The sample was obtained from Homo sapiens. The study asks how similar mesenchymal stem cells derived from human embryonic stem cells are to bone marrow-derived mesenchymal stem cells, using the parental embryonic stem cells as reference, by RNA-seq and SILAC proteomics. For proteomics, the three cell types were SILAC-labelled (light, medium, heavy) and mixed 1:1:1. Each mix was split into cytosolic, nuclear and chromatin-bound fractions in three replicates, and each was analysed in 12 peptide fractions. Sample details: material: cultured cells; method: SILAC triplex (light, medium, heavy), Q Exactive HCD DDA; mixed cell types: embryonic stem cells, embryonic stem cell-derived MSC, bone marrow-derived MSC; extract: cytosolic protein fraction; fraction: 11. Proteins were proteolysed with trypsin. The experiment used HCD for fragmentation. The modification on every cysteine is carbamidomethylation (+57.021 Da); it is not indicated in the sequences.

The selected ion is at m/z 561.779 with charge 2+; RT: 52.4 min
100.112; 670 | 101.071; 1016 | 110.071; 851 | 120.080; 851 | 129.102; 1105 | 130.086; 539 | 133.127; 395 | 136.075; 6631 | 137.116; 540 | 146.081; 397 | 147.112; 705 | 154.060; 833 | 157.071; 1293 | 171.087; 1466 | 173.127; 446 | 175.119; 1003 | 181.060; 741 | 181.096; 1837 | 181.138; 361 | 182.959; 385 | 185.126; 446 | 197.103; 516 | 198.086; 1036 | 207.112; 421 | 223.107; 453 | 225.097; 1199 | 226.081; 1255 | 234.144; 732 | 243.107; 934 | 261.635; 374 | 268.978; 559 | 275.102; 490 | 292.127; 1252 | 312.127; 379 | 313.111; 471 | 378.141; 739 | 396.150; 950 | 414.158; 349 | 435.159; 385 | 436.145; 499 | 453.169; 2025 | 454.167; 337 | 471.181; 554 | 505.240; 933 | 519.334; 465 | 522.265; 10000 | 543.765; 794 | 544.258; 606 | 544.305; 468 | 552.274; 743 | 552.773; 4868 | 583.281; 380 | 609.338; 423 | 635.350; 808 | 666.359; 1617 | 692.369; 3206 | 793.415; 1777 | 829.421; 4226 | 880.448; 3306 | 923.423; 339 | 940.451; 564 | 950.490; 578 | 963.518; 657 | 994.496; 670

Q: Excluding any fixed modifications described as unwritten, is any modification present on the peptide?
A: Modifications to report: none.

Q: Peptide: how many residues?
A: The peptide is 10 residues long.

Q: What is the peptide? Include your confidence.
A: QNSTGIPYSR (confidence 0.99)

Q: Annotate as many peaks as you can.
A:
  175.119 y1
  522.265 y4
  635.350 y5
  692.369 y6
  793.415 y7
  880.448 y8
  994.496 y9
  243.107 b2
  505.240 y4-NH3
  225.097 b2-H2O
  226.081 b2-NH3
  312.127 b3-H2O
  313.111 b3-NH3
  414.158 b4-NH3
  471.181 b5-NH3
  583.281 b6-H2O
  101.071 a1
  552.773 precursor-H2O^2+
  136.075 Imm-Y

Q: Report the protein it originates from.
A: Solute carrier family 2, facilitated glucose transporter member 10 (SLC2A10, O95528), residues 525 to 534.

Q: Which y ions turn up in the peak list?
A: y1, y4, y5, y6, y7, y8 and y9.

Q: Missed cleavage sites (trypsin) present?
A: No missed cleavages.

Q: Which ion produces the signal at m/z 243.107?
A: That's b2 at m/z 243.107, in other words the first 2 residues (QN), charge 1+.